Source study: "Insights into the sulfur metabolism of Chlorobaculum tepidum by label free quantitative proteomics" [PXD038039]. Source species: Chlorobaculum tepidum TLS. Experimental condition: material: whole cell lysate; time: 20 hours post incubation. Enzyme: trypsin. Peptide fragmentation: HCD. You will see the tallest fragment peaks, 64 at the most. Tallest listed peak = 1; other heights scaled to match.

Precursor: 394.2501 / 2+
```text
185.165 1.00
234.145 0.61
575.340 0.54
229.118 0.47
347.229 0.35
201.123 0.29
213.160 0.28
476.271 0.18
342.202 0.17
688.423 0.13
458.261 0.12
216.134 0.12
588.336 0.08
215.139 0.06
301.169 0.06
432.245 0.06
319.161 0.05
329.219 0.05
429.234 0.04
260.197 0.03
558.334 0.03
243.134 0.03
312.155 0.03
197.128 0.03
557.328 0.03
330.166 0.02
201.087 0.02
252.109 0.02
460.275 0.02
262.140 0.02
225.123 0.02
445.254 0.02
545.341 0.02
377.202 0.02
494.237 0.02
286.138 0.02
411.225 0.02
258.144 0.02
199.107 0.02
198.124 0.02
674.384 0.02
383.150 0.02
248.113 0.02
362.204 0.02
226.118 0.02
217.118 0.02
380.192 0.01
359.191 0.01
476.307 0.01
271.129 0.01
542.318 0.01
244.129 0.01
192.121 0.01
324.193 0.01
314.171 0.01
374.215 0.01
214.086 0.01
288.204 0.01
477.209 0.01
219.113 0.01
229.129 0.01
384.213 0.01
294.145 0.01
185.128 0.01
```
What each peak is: 185.17 -> a2 | 234.15 -> y2 | 575.34 -> y5 | 229.12 -> int VE | 347.23 -> y3 | 213.16 -> b2 | 476.27 -> y4 | 342.20 -> int IVE | 688.42 -> y6 | 458.26 -> y4-18 | 216.13 -> y2-18 | 215.14 -> int EL-28 | 329.22 -> y3-18 | 429.23 -> int VELS | 243.13 -> int EL | 312.16 -> int ELS-18 | 557.33 -> y5-18 | 330.17 -> int ELS | 225.12 -> int EL-18 | 217.12 -> y2-17 | 324.19 -> int IVE-18
Proposed peptide: VIVELSK
Est. probability: 99%
PTMs: none | Chemical formula: C36H66N8O11 | Calculated mass: 786.4851 Da | Precursor mass error: +0.7 ppm | Intensity explained: 78% | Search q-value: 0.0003 | From protein: Oxidoreductase, FAD-binding (CT1139, Q8KDB5) | Taxon: Chlorobaculum tepidum | Precursor neutral mass: 786.486 Da | Residues whose order the peaks leave open: S6-K7
Another precursor seems to contribute: SLGVLGDK/2 at m/z 394.73, with 201.12 -> b2 | 258.14 -> b3 | 262.14 -> y2 | 319.16 -> y3 | 432.25 -> y4 | 588.34 -> y6